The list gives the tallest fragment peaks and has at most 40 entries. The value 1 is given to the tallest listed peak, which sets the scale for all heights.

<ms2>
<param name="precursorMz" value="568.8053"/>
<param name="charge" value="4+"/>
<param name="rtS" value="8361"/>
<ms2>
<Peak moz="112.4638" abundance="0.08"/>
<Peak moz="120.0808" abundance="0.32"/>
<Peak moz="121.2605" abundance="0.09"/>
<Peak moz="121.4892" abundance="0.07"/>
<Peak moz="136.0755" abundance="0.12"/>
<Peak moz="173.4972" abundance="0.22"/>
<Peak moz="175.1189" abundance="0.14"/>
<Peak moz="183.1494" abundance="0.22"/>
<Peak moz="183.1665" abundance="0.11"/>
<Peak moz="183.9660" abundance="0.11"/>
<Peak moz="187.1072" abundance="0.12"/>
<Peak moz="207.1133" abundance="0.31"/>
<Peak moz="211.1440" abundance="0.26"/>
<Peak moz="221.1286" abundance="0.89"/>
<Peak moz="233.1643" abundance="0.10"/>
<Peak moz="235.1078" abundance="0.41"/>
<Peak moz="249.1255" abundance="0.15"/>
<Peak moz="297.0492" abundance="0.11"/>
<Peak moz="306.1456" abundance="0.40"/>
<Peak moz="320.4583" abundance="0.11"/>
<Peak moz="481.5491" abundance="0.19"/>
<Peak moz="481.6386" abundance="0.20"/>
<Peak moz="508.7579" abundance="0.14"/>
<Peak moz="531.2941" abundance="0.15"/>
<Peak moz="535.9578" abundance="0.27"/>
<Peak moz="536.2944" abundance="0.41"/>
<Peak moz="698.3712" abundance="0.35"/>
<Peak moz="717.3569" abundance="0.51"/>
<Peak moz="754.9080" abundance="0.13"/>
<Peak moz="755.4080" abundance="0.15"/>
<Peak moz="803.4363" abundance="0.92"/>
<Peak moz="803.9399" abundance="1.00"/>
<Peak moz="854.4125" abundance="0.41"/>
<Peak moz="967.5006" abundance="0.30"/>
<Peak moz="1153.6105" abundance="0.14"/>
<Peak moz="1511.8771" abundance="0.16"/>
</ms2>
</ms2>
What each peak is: 803.9399 [y13^2 iso1], 803.4363 [y13^2], 221.1286 [a2], 717.3569 [y6], 854.4125 [y7], 536.2944 [y13^3 iso1], 235.1078 [internal-FS], 306.1456 [internal-SFA], 698.3712 [y11^2], 120.0808 [F immonium], 207.1133 [internal-FS-28], 967.5006 [y8], 535.9578 [y13^3], 211.1440 [internal-IP], 183.1494 [internal-IP-28], 755.4080 [y12^2 iso1], 249.1255 [b2], 531.2941 [y4], 175.1189 [y1], 1153.6105 [y9], 754.9080 [y12^2]
Rank 1: TFSFAIPLIEK(cm)LHGELQDR (confidence 75%)

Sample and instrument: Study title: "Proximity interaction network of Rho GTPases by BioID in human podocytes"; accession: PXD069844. The sample was sourced from Homo sapiens. Recorded for this sample: material: immortalized podocytes, streptavidin pulldown. enzyme=trypsin. MS instrument: Orbitrap Fusion.